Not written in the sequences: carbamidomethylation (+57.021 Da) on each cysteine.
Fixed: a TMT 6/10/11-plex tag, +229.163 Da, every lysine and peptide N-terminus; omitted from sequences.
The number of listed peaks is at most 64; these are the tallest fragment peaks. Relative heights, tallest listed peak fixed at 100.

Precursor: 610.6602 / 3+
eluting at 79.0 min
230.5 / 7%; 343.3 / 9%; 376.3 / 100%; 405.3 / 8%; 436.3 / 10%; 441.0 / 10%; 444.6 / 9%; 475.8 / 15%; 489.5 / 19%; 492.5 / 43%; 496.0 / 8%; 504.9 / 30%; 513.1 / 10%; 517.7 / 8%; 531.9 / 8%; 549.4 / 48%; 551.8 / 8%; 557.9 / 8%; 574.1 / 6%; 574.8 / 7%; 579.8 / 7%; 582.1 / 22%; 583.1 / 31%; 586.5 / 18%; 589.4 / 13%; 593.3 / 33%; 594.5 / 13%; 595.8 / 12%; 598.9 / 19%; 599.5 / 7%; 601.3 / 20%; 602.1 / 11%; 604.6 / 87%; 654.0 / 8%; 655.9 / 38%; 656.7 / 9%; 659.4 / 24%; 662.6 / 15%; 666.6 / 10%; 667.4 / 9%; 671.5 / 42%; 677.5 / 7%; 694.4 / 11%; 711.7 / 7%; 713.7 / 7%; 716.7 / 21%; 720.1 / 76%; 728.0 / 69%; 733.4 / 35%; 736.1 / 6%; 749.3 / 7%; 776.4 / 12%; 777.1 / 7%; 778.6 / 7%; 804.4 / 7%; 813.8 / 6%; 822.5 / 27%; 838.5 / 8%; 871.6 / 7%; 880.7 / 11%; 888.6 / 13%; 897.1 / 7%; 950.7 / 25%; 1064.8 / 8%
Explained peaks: 376.3 is y1 +K, 489.5 is y2 +L, 604.6 is y3 +D, 733.4 is y4 +E, 441.0 is y5^2 +M[Oxidation], 504.9 is y6^2 +Q, 343.3 is b1 +L, 593.3 is b3 +SY, 694.4 is b4 +T, 822.5 is b5 +Q, 950.7 is b6 +Q, 475.8 is b6^2, 549.4 is b7^2 +M[Oxidation], 671.5 is b9^2 +ED, 728.0 is b10^2 +L, 586.5 is y3-H2O, 496.0 is y6-H2O^2, 662.6 is b9-H2O^2, 666.6 is a4
Likeliest peptide: LSYTQQM[Oxidation]EDLK (confidence 99%)
Mods: oxidation on M7 | Chemical formula: C74[13C]8H134N16[15N]2O26S | Calculated mass: 1828.9646 Da | Error: -3.2 ppm | Share of listed intensity explained: 50% | Bond coverage: 9 of 10 | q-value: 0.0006 | Species: Mus musculus

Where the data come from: Material from Mus musculus was analysed. Sample conditions: strain: Diversity Outbred; material: heart; mixed in run: 10 mice of ages 6, 12 and 18 months, both sexes. Protease: trypsin. Fragmentation by CID; spectra measured on Orbitrap Fusion. Low-resolution MS/MS; allow 0.5 m/z on fragment masses.